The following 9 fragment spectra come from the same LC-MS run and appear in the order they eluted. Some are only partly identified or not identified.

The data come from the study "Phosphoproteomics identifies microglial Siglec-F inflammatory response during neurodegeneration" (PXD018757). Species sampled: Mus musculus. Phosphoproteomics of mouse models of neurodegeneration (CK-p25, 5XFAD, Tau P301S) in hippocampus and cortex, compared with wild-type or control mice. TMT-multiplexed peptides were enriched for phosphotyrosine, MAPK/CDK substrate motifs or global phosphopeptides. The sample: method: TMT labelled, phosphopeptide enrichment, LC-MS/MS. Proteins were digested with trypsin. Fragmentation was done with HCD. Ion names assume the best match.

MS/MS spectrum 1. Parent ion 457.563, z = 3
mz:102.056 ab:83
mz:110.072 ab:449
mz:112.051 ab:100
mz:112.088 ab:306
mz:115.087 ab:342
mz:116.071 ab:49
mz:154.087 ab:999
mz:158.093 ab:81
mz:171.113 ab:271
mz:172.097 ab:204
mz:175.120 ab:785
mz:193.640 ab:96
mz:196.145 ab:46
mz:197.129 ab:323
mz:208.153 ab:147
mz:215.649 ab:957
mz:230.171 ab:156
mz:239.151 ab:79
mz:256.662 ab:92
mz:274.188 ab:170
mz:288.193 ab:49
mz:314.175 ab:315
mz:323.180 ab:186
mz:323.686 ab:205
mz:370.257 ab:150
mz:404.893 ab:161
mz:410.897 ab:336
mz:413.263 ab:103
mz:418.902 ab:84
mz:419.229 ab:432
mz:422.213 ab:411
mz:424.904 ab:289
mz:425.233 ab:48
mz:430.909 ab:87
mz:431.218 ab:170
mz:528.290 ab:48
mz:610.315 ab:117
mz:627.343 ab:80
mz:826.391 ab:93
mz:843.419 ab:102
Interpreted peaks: 175.120 -> y1; 215.649 -> y3(2+); 323.686 -> y5(2+); 193.640 -> b1(2+); 158.093 -> y1-NH3; 413.263 -> y3-NH3; 528.290 -> y4-NH3; 256.662 -> b3-H3PO4(2+); 627.343 -> b4-H3PO4; 314.175 -> b4-H3PO4(2+); 843.419 -> b6-H3PO4; 422.213 -> b6-H3PO4(2+); 424.904 -> precursor-H3PO4(3+); 112.088 -> R-NH3 immonium; 230.171 -> whole tag
Rank 1: [TMT6plex]-RGS[Phospho]DTDVRR (low, 55%)

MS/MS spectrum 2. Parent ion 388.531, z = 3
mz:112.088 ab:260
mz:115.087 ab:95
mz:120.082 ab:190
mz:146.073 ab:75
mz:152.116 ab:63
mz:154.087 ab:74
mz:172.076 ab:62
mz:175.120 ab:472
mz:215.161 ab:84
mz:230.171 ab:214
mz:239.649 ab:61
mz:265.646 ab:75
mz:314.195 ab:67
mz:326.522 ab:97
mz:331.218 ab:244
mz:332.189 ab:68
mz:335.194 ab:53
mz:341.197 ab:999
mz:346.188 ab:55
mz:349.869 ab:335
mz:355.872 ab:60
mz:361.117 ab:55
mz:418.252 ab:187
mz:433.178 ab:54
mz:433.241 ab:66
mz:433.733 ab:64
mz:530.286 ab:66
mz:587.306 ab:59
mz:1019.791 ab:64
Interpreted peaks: 175.120 -> y1; 239.649 -> y3(2+); 331.218 -> b1; 418.252 -> b2; 314.195 -> y2-NH3; 355.872 -> precursor-H3PO4(3+); 112.088 -> R-NH3 immonium; 120.082 -> F immonium; 230.171 -> whole tag
Rank 1: [TMT6plex]-TSTS[Phospho]FRR (very low, 30%) / [TMT6plex]-TST[Phospho]SFRR (very low, 15%)
The fragments leave the site open.

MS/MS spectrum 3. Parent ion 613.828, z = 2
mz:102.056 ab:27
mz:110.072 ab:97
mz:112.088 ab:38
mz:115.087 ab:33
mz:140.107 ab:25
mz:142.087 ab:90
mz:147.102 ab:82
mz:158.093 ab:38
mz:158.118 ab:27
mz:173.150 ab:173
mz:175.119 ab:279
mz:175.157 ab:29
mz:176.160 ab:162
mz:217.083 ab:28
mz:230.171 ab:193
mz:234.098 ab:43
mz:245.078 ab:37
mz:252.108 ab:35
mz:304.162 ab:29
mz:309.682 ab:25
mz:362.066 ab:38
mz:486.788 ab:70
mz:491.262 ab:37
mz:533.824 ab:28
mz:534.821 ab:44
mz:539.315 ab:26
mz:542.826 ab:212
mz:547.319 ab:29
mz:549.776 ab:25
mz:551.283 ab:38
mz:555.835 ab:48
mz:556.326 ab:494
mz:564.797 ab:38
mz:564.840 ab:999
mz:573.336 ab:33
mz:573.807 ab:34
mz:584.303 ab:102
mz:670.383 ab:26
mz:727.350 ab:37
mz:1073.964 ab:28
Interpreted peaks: none made
Rank 1: not identified

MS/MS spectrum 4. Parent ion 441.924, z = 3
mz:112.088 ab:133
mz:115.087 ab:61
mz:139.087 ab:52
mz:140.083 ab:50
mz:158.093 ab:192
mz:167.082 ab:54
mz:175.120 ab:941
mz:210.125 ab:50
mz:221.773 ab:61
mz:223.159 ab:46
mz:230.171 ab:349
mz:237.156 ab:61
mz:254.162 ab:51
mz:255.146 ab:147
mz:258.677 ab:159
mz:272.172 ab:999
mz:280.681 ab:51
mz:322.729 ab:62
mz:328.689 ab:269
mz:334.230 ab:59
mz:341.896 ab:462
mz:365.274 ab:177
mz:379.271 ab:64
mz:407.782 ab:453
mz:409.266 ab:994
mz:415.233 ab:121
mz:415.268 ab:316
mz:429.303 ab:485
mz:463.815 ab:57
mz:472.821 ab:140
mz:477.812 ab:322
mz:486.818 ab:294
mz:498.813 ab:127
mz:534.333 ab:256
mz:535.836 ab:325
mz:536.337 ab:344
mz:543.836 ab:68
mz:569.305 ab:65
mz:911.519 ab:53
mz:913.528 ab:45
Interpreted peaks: 175.120 -> y1; 272.172 -> y2; 322.729 -> b2(2+); 379.271 -> b3(2+); 407.782 -> b4(2+); 158.093 -> y1-NH3; 254.162 -> y2-H2O; 255.146 -> y2-NH3; 477.812 -> b6-H3PO4(2+); 409.266 -> precursor-H3PO4(3+); 112.088 -> R-NH3 immonium; 230.171 -> whole tag
Rank 1: [TMT6plex]-GK[TMT6plex]LGAS[Phospho]PR (medium, 80%)

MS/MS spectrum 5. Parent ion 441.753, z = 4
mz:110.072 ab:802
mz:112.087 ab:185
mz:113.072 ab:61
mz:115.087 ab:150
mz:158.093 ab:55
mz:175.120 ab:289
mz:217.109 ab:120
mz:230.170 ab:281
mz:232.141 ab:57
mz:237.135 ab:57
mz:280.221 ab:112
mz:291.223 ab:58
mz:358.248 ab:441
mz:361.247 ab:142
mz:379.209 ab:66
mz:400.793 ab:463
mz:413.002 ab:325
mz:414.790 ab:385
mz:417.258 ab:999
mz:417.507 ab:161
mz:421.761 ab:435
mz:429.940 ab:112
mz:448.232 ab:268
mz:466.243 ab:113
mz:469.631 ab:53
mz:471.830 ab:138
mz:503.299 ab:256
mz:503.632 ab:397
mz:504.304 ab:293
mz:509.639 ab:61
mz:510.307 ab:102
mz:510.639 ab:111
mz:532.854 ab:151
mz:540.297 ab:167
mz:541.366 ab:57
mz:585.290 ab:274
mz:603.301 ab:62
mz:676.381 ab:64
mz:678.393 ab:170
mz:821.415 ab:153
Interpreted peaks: 175.120 -> y1; 232.141 -> y2; 379.209 -> y3; 358.248 -> b3(2+); 414.790 -> b4(2+); 541.366 -> b6(2+); 361.247 -> b6(3+); 158.093 -> y1-NH3; 448.232 -> y4-H3PO4; 585.290 -> y5-H3PO4; 540.297 -> y10-H3PO4(2+); 532.854 -> b6-NH3(2+); 417.258 -> precursor-H3PO4(4+); 504.304 -> int. LPRH; 110.072 -> H immonium; 112.087 -> R-NH3 immonium; 230.170 -> whole tag; 417.507 -> precursor-H3PO4(4+) M+1
Rank 1: [TMT6plex]-K[TMT6plex]AGLPRHS[Phospho]FGR (high, 98%)
Modified residues: a TMT 6/10/11-plex tag on the N-terminus, a TMT 6/10/11-plex tag on K1 and phosphorylation on S8 | From protein: Gamma-aminobutyric acid receptor subunit beta-2 (Gabrb2, P63137) | Organism: Mus musculus

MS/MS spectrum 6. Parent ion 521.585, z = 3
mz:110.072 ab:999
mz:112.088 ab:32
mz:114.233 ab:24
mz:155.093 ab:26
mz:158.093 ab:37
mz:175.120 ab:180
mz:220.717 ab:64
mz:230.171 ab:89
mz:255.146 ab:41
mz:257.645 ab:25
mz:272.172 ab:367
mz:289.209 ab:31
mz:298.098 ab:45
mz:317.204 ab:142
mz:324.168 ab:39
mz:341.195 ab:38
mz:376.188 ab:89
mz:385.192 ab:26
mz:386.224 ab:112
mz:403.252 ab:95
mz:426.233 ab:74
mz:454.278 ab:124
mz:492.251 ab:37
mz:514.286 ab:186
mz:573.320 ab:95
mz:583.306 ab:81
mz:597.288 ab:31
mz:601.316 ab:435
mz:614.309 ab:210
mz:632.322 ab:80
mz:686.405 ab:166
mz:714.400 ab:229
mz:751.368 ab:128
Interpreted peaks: 175.120 -> y1; 272.172 -> y2; 386.224 -> y3; 514.286 -> y4; 257.645 -> y4(2+); 601.316 -> y5; 714.400 -> y6; 158.093 -> y1-NH3; 255.146 -> y2-NH3; 583.306 -> y5-H2O; 492.251 -> int. YLSQ; 112.088 -> R-NH3 immonium
Rank 1: [Acetyl]-AQEVSEYLSQNPR (medium, 75%)

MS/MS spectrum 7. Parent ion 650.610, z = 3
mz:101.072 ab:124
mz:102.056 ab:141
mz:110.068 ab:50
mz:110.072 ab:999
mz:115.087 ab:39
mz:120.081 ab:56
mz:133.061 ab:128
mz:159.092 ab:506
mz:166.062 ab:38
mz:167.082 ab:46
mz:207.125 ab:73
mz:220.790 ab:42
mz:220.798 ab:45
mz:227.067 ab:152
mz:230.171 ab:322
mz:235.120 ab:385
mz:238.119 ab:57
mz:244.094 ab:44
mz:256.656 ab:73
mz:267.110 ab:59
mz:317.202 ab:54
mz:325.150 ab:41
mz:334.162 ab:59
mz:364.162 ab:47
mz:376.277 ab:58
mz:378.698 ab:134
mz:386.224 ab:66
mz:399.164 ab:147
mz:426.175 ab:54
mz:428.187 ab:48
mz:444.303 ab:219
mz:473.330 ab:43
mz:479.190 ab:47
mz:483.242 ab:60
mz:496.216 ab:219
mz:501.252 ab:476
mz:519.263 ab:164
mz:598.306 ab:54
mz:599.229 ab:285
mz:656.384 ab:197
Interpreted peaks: 133.061 -> y1; 399.164 -> y3; 496.216 -> y4; 317.202 -> b1; 599.229 -> b3; 244.094 -> y2-H2O; 479.190 -> y4-NH3; 386.224 -> b2-H3PO4; 501.252 -> b3-H3PO4; 598.306 -> b4-H3PO4; 207.125 -> int. PH-CO; 235.120 -> int. PH; 267.110 -> int. HE; 364.162 -> int. PHE; 426.175 -> int. SNSH; 102.056 -> E immonium; 110.072 -> H immonium; 120.081 -> F immonium; 159.092 -> W immonium; 230.171 -> whole tag
Rank 1: [TMT6plex]-SS[Phospho]DPWSNSHFPHEN (medium, 80%) / [TMT6plex]-SSDPWSNS[Phospho]HFPHEN (very low, 5%)
The fragments leave the site open.
From protein: Transmembrane protein 131 (Tmem131, O70472) | Organism: Mus musculus

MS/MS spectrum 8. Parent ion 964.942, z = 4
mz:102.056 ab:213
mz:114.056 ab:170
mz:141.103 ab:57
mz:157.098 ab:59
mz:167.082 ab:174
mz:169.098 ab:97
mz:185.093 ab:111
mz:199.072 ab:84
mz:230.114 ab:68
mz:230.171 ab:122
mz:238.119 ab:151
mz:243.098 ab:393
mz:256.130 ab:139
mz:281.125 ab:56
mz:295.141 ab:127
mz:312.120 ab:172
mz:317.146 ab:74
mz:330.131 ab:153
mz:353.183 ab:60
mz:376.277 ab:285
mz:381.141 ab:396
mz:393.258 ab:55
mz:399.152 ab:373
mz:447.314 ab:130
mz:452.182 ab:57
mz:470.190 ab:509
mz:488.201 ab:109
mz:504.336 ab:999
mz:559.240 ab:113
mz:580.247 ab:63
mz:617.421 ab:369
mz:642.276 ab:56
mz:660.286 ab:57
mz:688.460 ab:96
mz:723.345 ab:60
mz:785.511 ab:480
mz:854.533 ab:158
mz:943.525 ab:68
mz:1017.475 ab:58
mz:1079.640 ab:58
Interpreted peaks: none made
Rank 1: none found

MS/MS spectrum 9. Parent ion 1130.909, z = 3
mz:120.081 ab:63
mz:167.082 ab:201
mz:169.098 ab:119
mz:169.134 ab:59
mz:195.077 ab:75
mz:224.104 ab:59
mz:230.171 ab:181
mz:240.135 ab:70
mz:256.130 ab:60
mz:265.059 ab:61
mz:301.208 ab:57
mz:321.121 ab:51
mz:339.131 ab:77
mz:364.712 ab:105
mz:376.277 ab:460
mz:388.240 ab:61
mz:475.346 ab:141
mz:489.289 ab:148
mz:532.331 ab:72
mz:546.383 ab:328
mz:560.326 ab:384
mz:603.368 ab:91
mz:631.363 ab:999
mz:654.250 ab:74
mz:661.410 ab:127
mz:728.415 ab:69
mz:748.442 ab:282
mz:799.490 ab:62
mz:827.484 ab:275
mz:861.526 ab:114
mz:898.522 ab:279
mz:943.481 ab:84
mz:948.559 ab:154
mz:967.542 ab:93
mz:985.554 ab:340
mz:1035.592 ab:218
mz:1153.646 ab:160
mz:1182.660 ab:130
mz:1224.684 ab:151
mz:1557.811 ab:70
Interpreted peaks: none made
Rank 1: no reliable match